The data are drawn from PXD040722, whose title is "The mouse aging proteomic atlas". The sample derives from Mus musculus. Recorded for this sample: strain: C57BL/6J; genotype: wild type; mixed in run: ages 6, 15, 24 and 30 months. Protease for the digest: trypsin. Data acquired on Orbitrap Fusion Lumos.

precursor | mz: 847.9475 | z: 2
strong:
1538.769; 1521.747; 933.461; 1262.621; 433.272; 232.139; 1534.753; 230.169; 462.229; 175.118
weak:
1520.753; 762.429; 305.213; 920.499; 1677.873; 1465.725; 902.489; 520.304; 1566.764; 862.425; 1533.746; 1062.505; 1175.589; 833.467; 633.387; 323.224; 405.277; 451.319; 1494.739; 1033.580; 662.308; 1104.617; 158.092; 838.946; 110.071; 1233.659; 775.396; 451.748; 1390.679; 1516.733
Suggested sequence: (tmtpro)-QSLEASLAETEGR (prob. 99%)
Molecular formula: C64[13C]7H120N18[15N]2O27
Calculated monoisotopic mass: 1693.8807 Da
Error: -0.2 ppm
Matched intensity: 46%
Order not shown by the fragments: T10-E11
Fragment ions: 158.09 [y1-NH3], 175.12 [y1], 232.14 [y2], 305.21 [whole tag], 405.28 [a1], 433.27 [b1], 462.23 [y4], 520.30 [b2], 633.39 [b3], 662.31 [y6], 762.43 [b4], 775.40 [y7], 833.47 [b5], 838.95 [precursor-H2O++], 862.43 [y8], 902.49 [b6-H2O], 920.50 [b6], 933.46 [y9], 1033.58 [b7], 1062.51 [y10], 1104.62 [b8], 1175.59 [y11], 1233.66 [b9], 1262.62 [y12]